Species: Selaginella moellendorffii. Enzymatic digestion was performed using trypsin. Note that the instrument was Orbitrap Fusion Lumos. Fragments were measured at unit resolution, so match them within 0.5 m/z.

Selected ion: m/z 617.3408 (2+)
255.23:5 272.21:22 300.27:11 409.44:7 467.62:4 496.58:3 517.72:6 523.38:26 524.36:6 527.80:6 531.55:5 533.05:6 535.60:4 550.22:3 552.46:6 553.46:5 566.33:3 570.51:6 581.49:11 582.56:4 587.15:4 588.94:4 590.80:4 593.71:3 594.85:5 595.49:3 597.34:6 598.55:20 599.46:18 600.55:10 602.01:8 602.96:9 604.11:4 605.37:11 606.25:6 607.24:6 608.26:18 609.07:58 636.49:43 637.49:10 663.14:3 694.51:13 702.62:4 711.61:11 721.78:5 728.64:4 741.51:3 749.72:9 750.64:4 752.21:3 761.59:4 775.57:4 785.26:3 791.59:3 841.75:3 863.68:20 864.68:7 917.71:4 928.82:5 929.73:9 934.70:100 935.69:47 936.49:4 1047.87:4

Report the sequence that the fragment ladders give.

Since the precursor at m/z 617.3408 has charge 2+, its neutral mass is 1232.667 Da.

y ions read from the C-terminal end; the starting point is water plus a proton (19.018):
y? 409.44: +390.42 = a gap that this step does not resolve
y? 523.38: +113.94 = N
y? 636.49: +113.11 = L/I
y? 749.72: +113.23 = L/I
y? 863.68: +113.96 = N
y? 934.70: +71.02 = A
y? 1047.87: +113.17 = L/I
The last y ion falls 185.80 short of MH+, which corresponds to W

b ions read from the N-terminal end; the starting point is a proton (1.007):
b2 300.27: +299.26 = a gap consistent with L/I + W
b? 598.55: +298.28 = a gap that this step does not resolve
b? 711.61: +113.06 = L/I

Reading, N- to C-terminus: WLANLLN<gap 390.42> (unresolved stretches are given as masses). I and L are not distinguished.

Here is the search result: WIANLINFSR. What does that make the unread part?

390.42: FSR, 390.202 by calculation
Whole peptide: calculated 1232.667 Da, measured 1232.667.

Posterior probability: 0.99
Fragment ions: {"272.21": "a2", "300.27": "b2", "409.44": "y3", "523.38": "y4", "524.36": "y4 iso1", "570.51": "a5", "581.49": "b5-17", "582.56": "b5-17 iso1", "598.55": "b5", "608.26": "precursor-18^2", "636.49": "y5", "637.49": "y5 iso1", "694.51": "b6-17", "711.61": "b6", "749.72": "y6", "750.64": "y6 iso1", "863.68": "y7", "864.68": "y7 iso1", "917.71": "y8-17", "934.70": "y8", "935.69": "y8 iso1", "1047.87": "y9"}